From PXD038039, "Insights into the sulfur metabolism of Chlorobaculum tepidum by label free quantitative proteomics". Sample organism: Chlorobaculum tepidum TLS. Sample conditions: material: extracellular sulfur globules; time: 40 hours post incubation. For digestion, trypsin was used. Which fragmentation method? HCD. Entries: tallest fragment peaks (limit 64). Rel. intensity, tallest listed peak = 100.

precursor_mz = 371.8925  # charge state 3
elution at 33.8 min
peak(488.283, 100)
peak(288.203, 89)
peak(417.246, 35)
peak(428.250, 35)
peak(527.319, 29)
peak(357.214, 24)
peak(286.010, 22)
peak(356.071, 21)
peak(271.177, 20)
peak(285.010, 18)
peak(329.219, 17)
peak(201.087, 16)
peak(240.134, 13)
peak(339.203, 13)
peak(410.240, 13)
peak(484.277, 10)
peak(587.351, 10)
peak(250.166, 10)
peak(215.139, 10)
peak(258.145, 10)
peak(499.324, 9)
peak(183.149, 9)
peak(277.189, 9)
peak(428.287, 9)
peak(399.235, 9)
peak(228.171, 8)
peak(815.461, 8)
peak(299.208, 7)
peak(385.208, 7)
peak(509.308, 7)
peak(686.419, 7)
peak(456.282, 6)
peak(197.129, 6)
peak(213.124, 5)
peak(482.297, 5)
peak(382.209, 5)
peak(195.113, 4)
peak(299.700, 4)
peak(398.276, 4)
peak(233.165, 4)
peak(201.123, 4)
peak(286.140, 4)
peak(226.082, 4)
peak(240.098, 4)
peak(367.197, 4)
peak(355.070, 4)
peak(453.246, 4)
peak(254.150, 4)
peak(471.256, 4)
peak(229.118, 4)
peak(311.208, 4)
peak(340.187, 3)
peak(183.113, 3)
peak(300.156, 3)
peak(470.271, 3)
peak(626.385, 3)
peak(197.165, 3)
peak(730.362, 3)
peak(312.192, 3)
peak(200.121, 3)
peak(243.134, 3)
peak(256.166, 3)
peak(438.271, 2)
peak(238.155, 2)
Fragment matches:
288.203 → y2 +LR
417.246 → y3 +E
488.283 → y4 +A
587.351 → y5 +V
686.419 → y6 +V
815.461 → y7 +E
299.208 → b3 +AVK
428.250 → b4 +E
527.319 → b5 +V
626.385 → b6 +V
271.177 → y2-NH3
399.235 → y3-H2O
200.121 → y3-H2O(2+)
470.271 → y4-H2O
471.256 → y4-NH3
410.240 → b4-H2O
509.308 → b5-H2O
499.324 → a5
201.087 → internal-AE
201.123 → internal-EV-CO
215.139 → internal-EL-CO
228.171 → internal-VK
229.118 → internal-EV
240.134 → internal-KE-H2O
243.134 → internal-EL
258.145 → internal-KE
300.156 → internal-VAE
339.203 → internal-VKE-H2O
357.214 → internal-VKE
456.282 → internal-VKEV
Putative IDs:
- AVKEVVAELR | secure, 99%
Modifications: none; Mass error: +0.3 ppm; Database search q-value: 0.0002; Taxon: Chlorobaculum tepidum; Order not fixed by the main ion series: A1-K3, L9-R10